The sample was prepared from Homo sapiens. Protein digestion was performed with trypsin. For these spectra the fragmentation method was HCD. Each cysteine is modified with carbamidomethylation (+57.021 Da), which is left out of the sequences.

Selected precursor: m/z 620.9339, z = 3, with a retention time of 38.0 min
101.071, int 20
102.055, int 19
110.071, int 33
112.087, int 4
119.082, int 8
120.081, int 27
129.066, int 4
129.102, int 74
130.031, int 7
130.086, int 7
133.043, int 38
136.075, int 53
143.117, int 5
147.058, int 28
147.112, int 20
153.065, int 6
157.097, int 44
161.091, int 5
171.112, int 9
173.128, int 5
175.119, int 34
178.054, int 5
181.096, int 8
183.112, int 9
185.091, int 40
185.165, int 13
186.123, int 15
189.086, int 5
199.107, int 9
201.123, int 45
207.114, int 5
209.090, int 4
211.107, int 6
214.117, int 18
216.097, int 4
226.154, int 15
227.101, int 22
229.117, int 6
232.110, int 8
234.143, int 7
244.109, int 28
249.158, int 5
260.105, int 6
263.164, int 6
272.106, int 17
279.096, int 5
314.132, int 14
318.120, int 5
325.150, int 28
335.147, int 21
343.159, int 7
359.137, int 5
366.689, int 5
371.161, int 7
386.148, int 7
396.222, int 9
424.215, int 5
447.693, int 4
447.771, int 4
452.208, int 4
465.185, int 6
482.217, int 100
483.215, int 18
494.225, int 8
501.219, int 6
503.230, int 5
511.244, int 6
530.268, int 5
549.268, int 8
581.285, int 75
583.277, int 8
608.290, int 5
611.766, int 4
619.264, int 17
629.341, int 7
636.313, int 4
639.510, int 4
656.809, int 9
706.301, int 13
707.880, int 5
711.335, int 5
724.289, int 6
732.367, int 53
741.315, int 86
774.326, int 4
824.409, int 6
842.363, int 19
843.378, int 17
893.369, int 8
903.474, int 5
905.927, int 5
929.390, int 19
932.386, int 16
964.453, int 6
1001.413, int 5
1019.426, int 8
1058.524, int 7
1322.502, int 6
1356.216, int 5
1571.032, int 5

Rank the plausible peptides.
SPEPKDYDSTCVFCR, 99%

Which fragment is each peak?
y1 at 175.119 | y2 at 335.147 | y3 at 482.217 | y4 at 581.285 | y5 at 741.315 | y5²⁺ at 371.161 | y6 at 842.363 | y7 at 929.390 | y10 at 1322.502 | y12²⁺ at 774.326 | b2 at 185.091 | b3 at 314.132 | b8 at 932.386 | b9 at 1019.426 | y2-NH3 at 318.120 | y3-NH3 at 465.185 | y5-NH3 at 724.289 | b9-H2O at 1001.413 | b9-H2O²⁺ at 501.219 | a2 at 157.097 | int. ST-CO at 161.091 | int. ST at 189.086 | int. PE-CO at 199.107 | int. PE-H2O at 209.090 | int. PK at 226.154 | int. PE at 227.101 | int. CV-CO at 232.110 | int. CV at 260.105 | int. DY at 279.096 | int. PKDYDS at 706.301 | immonium E at 102.055 | immonium R-NH3 at 112.087 | immonium F at 120.081 | immonium C(cam) at 133.043 | immonium Y at 136.075